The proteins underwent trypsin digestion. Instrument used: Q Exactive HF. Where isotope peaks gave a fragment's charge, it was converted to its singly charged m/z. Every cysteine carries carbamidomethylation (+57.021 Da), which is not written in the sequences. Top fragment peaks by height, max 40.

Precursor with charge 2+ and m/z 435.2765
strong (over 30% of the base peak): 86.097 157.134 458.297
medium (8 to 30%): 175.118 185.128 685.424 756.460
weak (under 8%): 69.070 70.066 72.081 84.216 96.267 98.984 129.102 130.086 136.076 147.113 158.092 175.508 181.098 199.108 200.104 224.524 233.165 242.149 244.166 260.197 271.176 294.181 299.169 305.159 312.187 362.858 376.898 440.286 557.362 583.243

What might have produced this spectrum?
* IAGAVPTIK (0.99)

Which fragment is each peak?
  147.113 y1
  260.197 y2
  458.297 y4
  557.362 y5
  685.424 y7
  756.460 y8
  185.128 b2
  242.149 b3
  129.102 y1-H2O
  130.086 y1-NH3
  440.286 y4-H2O
  157.134 a2
  181.098 internal-PT-H2O
  199.108 internal-PT
  200.104 internal-AGA
  299.169 internal-AGAV
  70.066 immonium P
  72.081 immonium V
  86.097 immonium L/I

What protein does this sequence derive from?
Phosphoglycerate kinase (BJF96_g5178, A0AA44WH10), residues 41 to 49 (shared; other genes: 1).